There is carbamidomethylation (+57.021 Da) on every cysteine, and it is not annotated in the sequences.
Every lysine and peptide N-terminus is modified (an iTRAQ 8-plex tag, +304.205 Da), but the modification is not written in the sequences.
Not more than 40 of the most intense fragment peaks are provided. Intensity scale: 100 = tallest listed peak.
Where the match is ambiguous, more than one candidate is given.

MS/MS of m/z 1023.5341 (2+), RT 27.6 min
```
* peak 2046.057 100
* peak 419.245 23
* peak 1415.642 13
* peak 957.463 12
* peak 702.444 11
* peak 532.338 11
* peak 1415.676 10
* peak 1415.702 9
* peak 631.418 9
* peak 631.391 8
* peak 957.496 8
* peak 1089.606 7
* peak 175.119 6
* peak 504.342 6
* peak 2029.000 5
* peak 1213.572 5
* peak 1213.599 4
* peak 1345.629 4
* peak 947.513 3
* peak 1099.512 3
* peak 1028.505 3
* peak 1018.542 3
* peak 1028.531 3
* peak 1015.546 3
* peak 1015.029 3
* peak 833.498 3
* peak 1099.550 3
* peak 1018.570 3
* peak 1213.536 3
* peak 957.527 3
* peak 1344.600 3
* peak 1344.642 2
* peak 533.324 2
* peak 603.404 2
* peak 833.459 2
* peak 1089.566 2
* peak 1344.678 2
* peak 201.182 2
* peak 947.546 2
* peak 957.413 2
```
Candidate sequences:
1. NLVAMNAAPQGLQSGDR (prob. 99%)
Modifications: only the fixed ones
Theoretical neutral mass: 2045.0631 Da
Precursor mass error: -4.6 ppm
Share of listed intensity explained: 32%
Bond coverage: 8 of 16
From protein: Amine oxidase (AOC3, A0ABI7X855)
Protein positions: 207-223
Species: Felis catus
Precursor neutral mass: 2045.054 Da
Stretches of unproven order: N1-L2, P9-D16
Peak annotations:
```
* peak 2046.057 100 (n/a)
* peak 419.245 23 (n/a)
* peak 1415.642 13 (n/a)
* peak 957.463 12 (y9)
* peak 702.444 11 (b4)
* peak 532.338 11 (b2)
* peak 1415.676 10 (y14)
* peak 1415.702 9 (n/a)
* peak 631.418 9 (b3)
* peak 631.391 8 (n/a)
* peak 957.496 8 (n/a)
* peak 1089.606 7 (b8)
* peak 175.119 6 (y1)
* peak 504.342 6 (a2)
* peak 2029.000 5 (n/a)
* peak 1213.572 5 (n/a)
* peak 1213.599 4 (y12)
* peak 1345.629 4 (n/a)
* peak 947.513 3 (b6)
* peak 1099.512 3 (n/a)
* peak 1028.505 3 (y10)
* peak 1018.542 3 (n/a)
* peak 1028.531 3 (n/a)
* peak 1015.546 3 (n/a)
* peak 1015.029 3 (precursor-NH3++)
* peak 833.498 3 (b5)
* peak 1099.550 3 (y11)
* peak 1018.570 3 (b7)
* peak 1213.536 3 (n/a)
* peak 957.527 3 (n/a)
* peak 1344.600 3 (n/a)
* peak 1344.642 2 (y13)
* peak 533.324 2 (n/a)
* peak 603.404 2 (a3)
* peak 833.459 2 (n/a)
* peak 1089.566 2 (n/a)
* peak 1344.678 2 (n/a)
* peak 201.182 2 (n/a)
* peak 947.546 2 (n/a)
* peak 957.413 2 (n/a)
```

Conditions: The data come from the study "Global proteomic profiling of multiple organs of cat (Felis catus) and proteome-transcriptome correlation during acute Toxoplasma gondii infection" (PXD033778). Organism(s): Felis catus. The digestion used trypsin. These spectra were measured on TripleTOF 5600.